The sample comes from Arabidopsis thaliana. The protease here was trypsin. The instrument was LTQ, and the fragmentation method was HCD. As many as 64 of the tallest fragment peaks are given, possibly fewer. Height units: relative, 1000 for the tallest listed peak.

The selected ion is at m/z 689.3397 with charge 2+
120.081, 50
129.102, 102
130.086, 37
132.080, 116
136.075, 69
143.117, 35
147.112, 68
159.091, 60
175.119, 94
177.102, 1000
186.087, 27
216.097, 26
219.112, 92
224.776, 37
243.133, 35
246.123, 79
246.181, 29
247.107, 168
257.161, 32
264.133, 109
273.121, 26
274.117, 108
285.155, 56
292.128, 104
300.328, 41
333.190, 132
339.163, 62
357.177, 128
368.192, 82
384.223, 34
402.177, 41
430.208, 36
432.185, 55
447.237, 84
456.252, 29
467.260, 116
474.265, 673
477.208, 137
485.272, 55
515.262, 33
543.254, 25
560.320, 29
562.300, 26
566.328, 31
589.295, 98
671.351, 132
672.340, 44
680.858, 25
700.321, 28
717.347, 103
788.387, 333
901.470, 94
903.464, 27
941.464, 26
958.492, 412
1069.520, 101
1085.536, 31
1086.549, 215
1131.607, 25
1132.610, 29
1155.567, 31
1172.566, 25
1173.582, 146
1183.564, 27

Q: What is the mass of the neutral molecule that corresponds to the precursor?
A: 1376.665 Da = 2 × (m/z − 1.00728).

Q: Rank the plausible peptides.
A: [Carbamidomethyl]-FSQGLAQDPTTR
Match confidence: probable

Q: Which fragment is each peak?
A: 120.081 = imm(F), 175.119 = y1, 177.102 = a1, 186.087 = internal-QG, 216.097 = internal-SQ, 264.133 = a2, 273.121 = internal-SQG, 274.117 = b2-H2O, 292.128 = b2, 402.177 = b3-H2O, 456.252 = y4-H2O, 474.265 = y4, 477.208 = b4, 589.295 = y5, 700.321 = y6-NH3, 717.347 = y6, 788.387 = y7, 901.470 = y8, 941.464 = y9-NH3, 958.492 = y9, 1069.520 = y10-NH3, 1086.549 = y10, 1155.567 = y11-H2O, 1173.582 = y11

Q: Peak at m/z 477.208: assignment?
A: The identity of the m/z 477.208 peak is b4: the first 4 residues (FSQG), charge 1+.

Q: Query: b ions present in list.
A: b2 and b4.

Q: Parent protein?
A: Photosystem I P700 chlorophyll a apoprotein A2 (psaB, P56767), residues 8 to 19 (not unique: other genes encoding it, 1).